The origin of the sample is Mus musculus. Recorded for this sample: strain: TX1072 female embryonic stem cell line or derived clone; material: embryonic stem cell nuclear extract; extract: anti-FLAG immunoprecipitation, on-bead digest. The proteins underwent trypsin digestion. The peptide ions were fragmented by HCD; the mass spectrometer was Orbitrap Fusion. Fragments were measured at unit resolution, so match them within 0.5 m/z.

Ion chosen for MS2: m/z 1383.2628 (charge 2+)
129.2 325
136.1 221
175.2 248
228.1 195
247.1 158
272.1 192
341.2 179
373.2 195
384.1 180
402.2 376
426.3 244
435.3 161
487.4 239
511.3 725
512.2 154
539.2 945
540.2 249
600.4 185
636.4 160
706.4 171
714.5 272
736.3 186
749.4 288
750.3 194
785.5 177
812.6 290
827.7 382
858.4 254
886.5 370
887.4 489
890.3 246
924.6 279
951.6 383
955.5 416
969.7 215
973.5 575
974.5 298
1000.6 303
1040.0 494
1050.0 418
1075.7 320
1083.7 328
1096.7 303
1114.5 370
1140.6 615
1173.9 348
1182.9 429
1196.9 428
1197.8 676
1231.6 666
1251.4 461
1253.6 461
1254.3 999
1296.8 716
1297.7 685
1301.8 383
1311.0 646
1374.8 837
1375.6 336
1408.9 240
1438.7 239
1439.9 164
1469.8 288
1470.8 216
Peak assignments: y3 373.2, y4 487.4, y5 600.4, y6 714.5, y7 827.7, y13 1469.8, y20^2 1114.5, y21^2 1182.9, y22^2 1251.4, y23^2 1301.8, b3 402.2, b4 539.2, b5 636.4, b6 749.4, b7 886.5, b8 973.5, b11 1296.8, b19^2 1083.7, y1-18 129.2, y8-18 924.6, b2-18 247.1, b3-18 384.1, b8-18 955.5, a4 511.3, a7 858.4, b4 M+1 540.2, b8 M+1 974.5, b11 M+1 1297.7, y13 M+1 1470.8
Best hit: YTHHPLHSPLLPLPYGDINLNLLK - 0.99
Monoisotopic mass: 2764.5065 Da
Precursor error: +1.7 ppm
Matched intensity: 46%
Protein match: Unconventional myosin-X (Myo10, F8VQB6)
Neutral mass: 2764.511 Da
Order not shown by the fragments: P9-L11, P12-D17, L22-K24